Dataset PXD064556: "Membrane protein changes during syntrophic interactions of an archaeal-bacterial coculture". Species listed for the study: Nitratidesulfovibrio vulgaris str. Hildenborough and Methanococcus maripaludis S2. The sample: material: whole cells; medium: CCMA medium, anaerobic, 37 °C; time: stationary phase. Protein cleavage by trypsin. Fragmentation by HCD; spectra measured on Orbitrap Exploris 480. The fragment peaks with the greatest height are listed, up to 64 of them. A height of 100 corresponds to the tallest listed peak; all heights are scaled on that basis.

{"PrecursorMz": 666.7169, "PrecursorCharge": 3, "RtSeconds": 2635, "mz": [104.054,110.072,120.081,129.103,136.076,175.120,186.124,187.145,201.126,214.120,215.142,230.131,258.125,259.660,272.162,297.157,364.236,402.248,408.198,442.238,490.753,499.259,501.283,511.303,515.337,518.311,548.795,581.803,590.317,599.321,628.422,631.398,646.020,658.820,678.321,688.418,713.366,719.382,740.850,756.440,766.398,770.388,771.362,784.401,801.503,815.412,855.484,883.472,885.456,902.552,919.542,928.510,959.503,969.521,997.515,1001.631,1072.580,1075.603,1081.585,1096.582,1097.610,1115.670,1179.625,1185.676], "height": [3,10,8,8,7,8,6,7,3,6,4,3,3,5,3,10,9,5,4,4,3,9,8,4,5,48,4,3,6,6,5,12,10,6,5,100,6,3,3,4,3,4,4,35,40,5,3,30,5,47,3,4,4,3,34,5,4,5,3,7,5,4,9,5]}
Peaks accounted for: 688.418 is y6 | 518.311 is y4 | 902.552 is y8 | 801.503 is y7 | 784.401 is b7 | 997.515 is b9 | 883.472 is b8 | 631.398 is y5 | 110.072 is imm H | 364.236 is b3 | 499.259 is b9^2+ | 1179.625 is b11-H2O | 175.120 is y1 | 120.081 is imm F | 501.283 is y4-NH3 | 1096.582 is b10 | 187.145 is int TL-CO | 590.317 is b11-H2O^2+ | 214.120 is int VN | 713.366 is b6 | 186.124 is int VN-CO | 599.321 is b11^2+ | 1001.631 is y9 | 259.660 is y4^2+ | 1115.670 is y10 | 548.795 is b10^2+ | 215.142 is int TL | 442.238 is b8^2+ | 511.303 is b4 | 969.521 is a9 | 201.126 is int VT | 766.398 is b7-H2O | 272.162 is int TLG | 490.753 is b9-NH3^2+
Candidate: LLHFSDAVNVTLGLPFVR (confidence 0.99)
Modifications: none; Calculated mass: 1997.1098 Da; Precursor mass error: +9.5 ppm; Explained intensity: 78%; Bond coverage: 12 of 17; Protein's organism: Nitratidesulfovibrio vulgaris; Precursor neutral mass: 1997.129 Da